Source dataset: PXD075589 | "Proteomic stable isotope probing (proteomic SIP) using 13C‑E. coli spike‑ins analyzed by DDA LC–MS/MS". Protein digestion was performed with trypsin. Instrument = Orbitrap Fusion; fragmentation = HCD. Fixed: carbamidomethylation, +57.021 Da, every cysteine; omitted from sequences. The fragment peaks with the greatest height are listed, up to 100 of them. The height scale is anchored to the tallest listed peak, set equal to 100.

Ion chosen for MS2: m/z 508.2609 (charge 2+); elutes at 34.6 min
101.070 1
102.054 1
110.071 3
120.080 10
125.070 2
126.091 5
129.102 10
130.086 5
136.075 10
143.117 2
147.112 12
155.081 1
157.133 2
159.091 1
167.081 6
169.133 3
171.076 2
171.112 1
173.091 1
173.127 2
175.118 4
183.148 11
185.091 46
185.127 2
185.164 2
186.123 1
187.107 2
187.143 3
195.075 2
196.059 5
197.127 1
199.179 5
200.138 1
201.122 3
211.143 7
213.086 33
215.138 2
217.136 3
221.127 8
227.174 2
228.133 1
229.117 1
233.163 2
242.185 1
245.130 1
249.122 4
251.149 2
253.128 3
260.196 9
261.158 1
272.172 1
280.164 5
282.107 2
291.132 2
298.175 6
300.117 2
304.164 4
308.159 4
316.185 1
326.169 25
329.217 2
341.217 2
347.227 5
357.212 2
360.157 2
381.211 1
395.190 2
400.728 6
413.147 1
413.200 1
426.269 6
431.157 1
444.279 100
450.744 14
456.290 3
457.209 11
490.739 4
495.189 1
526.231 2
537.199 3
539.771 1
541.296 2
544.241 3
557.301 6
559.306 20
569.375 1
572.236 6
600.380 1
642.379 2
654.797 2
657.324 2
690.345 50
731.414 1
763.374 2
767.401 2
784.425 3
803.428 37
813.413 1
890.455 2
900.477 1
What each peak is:
147.112 → y(1)
260.196 → y(2)
347.227 → y(3)
444.279 → y(4)
559.306 → y(5)
690.345 → y(6)
803.428 → y(7)
900.477 → y(8)
450.744 → y(8)++
213.086 → b(2)
326.169 → b(3)
457.209 → b(4)
572.236 → b(5)
129.102 → y(1)-H2O
130.086 → y(1)-NH3
242.185 → y(2)-H2O
329.217 → y(3)-H2O
426.269 → y(4)-H2O
541.296 → y(5)-H2O
195.075 → b(2)-H2O
308.159 → b(3)-H2O
185.091 → a(2)
298.175 → a(3)
544.241 → a(5)
173.127 → internal SL-CO
183.148 → internal PL-CO
201.122 → internal SL
211.143 → internal PL
217.136 → internal LM-CO
245.130 → internal LM
282.107 → internal DPS-H2O
300.117 → internal DPS
360.157 → internal LMD
413.200 → internal DPSL
431.157 → internal MDPS
Interpretation: DPLMDPSLK
Match confidence: confident
Formula: C44H74N10O15S | Explained intensity: 72% | Cleavages seen: 8 of 8 | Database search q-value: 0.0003